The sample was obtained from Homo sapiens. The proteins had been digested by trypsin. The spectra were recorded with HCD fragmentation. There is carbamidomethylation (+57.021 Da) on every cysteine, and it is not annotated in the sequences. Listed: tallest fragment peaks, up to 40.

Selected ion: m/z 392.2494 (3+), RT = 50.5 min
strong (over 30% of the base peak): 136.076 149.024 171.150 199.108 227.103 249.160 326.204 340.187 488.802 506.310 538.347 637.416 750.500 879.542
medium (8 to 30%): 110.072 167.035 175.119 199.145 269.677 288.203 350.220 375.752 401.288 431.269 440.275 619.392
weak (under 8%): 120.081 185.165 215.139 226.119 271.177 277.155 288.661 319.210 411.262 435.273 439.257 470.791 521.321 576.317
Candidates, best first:
#1 VVPQ[Deamidated]LVHILR	confident, 99%
PTMs: deamidation on Q4
Elemental formula: C55H95N15O13
Calculated monoisotopic mass: 1173.7234 Da
Mass error: +2.5 ppm
Intensity explained: 68%
Backbone bonds with an ion: 8 of 9
Protein match: AP-1 complex subunit gamma-like 2 (AP1G2, O75843)
Residues: 216-225
Precursor neutral mass: 1173.726 Da
Ions assigned: 110.072 (immonium H) | 171.150 (a2) | 175.119 (y1) | 199.108 (internal PQ[Deamidated]-CO) | 199.145 (b2) | 227.103 (internal PQ[Deamidated]) | 269.677 (y4^2+) | 271.177 (y2-NH3) | 288.203 (y2) | 319.210 (y5^2+) | 326.204 (y8^3+) | 340.187 (internal PQ[Deamidated]L) | 350.220 (internal LVH) | 375.752 (y6^2+) | 401.288 (y3) | 439.257 (internal VPQ[Deamidated]L) | 440.275 (y7^2+) | 488.802 (y8^2+) | 521.321 (y4-NH3) | 538.347 (y4) | 576.317 (internal PQ[Deamidated]LVH) | 637.416 (y5) | 750.500 (y6) | 879.542 (y7)